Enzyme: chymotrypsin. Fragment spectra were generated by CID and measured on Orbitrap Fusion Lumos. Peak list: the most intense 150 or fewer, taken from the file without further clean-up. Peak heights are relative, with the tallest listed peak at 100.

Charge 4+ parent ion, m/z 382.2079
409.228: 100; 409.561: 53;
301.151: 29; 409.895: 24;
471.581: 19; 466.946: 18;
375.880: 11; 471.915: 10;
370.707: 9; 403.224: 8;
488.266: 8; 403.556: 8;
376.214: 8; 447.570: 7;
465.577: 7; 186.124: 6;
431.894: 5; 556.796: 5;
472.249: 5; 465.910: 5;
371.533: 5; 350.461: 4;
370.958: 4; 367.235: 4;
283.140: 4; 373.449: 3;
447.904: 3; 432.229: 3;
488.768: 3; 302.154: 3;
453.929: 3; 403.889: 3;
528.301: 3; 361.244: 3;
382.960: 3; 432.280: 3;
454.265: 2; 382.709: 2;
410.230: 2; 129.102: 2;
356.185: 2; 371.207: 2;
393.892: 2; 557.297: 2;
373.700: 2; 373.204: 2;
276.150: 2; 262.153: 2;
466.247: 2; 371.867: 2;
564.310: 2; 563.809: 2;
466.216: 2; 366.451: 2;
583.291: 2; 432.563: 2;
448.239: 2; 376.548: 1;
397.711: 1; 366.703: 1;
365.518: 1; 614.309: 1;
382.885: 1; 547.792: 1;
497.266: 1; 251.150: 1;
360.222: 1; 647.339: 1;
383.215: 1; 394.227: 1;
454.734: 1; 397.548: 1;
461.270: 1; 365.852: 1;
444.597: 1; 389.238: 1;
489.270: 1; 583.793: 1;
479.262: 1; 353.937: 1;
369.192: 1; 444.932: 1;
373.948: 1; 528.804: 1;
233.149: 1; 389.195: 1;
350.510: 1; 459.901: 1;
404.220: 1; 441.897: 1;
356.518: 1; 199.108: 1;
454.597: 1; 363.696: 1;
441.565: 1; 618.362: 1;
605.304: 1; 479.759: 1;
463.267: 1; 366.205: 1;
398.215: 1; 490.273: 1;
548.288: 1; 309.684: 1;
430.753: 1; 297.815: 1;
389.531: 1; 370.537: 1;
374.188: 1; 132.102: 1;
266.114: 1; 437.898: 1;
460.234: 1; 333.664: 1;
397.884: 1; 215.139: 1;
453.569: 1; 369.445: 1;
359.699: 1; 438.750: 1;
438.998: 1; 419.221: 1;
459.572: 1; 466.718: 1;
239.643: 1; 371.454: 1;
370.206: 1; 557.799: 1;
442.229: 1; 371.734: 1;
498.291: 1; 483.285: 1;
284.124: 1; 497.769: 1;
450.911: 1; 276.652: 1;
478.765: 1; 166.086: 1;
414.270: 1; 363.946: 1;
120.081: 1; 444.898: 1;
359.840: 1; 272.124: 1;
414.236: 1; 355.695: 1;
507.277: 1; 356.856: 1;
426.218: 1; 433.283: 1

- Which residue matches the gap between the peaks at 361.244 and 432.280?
  With a residue mass of 71.037, alanine (A) matches the gap of 71.036.

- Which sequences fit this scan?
    GKDIHDKNWAKTL (very strong, 99%)

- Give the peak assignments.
  y1 (132.10); b2 (186.12); b4-NH3^2 (199.11); y2-H2O (215.14); y2 (233.15); int. IH (251.15); b5^2 (276.15); b5^2 iso1 (276.65); b3-H2O (283.14); b3-NH3 (284.12); b3 (301.15); b3 iso1 (302.15); y5^2 (309.68); b6^2 (333.66); y3 (361.24); b9^3 (365.52); b9^3 iso1 (365.85); y6^2 (366.70); y9^3 (371.53); y9^3 iso1 (371.87); b10^3 (389.20); b10^3 iso1 (389.53); b7^2 (397.71); b7^2 iso1 (398.22); y10^3 (409.23); y10^3 iso1 (409.56); y10^3 iso2 (409.90); y10^3 iso3 (410.23); b4 (414.24); y4-H2O (414.27); y7^2 (430.75); b11^3 (431.89); b11^3 iso1 (432.23); y4 (432.28); b11^3 iso2 (432.56); y4 iso1 (433.28); y11^3 (447.57); y11^3 iso1 (447.90); y11^3 iso2 (448.24); b8^2 (454.73); b12^3 (465.58); b12^3 iso1 (465.91); b12^3 iso2 (466.25); y8-H2O^2 (479.26); y8^2 (488.27); y8^2 iso1 (488.77); y8^2 iso2 (489.27); y9-H2O^2 (547.79); y9^2 (556.80); y9^2 iso1 (557.30); y9^2 iso2 (557.80); b10^2 (583.29); b10^2 iso1 (583.79); y5 (618.36); b11^2 (647.34)

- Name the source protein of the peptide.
  Uncharacterized protein (CHLRE_13g567450v5, A8HRZ0), residues 81 to 93.

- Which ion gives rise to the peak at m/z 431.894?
  m/z 431.894 represents b11^3, namely the first 11 residues (GKDIHDKNWAK), charge 3+.

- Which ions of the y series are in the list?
  y1, y2, y3, y4, y5, y6, y7, y8, y9, y10 and y11.